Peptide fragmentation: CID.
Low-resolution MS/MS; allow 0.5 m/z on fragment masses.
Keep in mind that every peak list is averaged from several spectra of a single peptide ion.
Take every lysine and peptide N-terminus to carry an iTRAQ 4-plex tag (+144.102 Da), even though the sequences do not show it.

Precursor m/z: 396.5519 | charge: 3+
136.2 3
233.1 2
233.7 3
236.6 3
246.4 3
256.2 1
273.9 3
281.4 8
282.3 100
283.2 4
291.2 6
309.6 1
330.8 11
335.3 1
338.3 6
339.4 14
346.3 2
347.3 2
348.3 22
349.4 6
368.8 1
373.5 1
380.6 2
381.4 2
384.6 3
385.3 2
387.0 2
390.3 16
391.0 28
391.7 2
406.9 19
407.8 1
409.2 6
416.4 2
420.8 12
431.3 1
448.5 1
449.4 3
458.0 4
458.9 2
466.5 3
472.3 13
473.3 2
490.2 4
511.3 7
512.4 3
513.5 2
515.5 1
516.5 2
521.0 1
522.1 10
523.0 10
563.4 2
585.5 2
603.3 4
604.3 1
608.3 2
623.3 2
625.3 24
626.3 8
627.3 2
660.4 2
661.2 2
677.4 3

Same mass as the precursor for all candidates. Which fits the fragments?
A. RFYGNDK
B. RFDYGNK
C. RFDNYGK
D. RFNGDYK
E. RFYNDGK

Option: C; peptide: RFDNYGK. Tally of matched b and y ions: 4 for A, 7 for B, 12 for C, 5 for D and 5 for E.

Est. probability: 0.98
Annotation: 136.2 is immonium Y, 282.3 is b3++, 291.2 is y1+, 339.4 is b4++, 348.3 is y2+, 420.8 is b5++, 449.4 is b6++, 511.3 is y3+, 512.4 is y3+ isotope, 625.3 is y4+, 626.3 is y4+ isotope, 677.4 is b4+